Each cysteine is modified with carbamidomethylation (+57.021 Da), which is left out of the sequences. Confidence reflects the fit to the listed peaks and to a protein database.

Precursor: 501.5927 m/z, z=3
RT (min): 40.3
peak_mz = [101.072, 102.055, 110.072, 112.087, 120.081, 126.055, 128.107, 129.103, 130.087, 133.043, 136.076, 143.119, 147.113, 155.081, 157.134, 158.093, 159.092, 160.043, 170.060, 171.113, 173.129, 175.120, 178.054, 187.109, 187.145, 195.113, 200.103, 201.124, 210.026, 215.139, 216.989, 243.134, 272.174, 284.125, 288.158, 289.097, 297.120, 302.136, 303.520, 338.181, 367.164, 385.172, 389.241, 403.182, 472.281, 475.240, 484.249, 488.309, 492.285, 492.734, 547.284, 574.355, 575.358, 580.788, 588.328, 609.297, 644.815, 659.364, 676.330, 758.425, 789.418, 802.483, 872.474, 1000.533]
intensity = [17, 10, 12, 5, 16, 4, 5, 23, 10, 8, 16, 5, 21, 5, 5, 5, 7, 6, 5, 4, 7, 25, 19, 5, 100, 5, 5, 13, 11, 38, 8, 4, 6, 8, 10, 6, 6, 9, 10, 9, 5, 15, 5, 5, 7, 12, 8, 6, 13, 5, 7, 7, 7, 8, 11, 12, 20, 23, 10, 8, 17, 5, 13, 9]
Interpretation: TLAGCGANVAIHYR
Match confidence: 0.99
Modifications: only the fixed ones; Formula: C64H103N21O19S; Precursor mass error: +6.8 ppm; Intensity explained: 48%; Backbone bonds with an ion: 11 of 13; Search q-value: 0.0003; Protein: SDR family oxidoreductase (KB449_21850, A0ABT6TM16); Residues: 26-39; Stretches of unproven order: T1-L2, G6-A7
Identified fragments: 110.072 is H immonium, 112.087 is R-NH3 immonium, 133.043 is C(cam) immonium, 136.076 is Y immonium, 143.119 is int(VA-CO), 158.093 is y1-NH3+, 171.113 is int(VA), 175.120 is y1+, 187.145 is a2+, 215.139 is b2+, 289.097 is int(AGC), 338.181 is y2+, 475.240 is y3+, 580.788 is y10++, 588.328 is y4+, 609.297 is y11++, 644.815 is y12++, 659.364 is y5+, 758.425 is y6+, 872.474 is y7+, 1000.533 is y9+

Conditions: Material from Cohnella sp. was analysed. Recorded for this sample: strain: 56 VKM B-36720; genome: JAZDQE000000000; material: culture supernatant (secretome); extract: in-gel tryptic digest. Digestion of the proteins employed trypsin. Instrument: Q Exactive HF; fragmentation: HCD.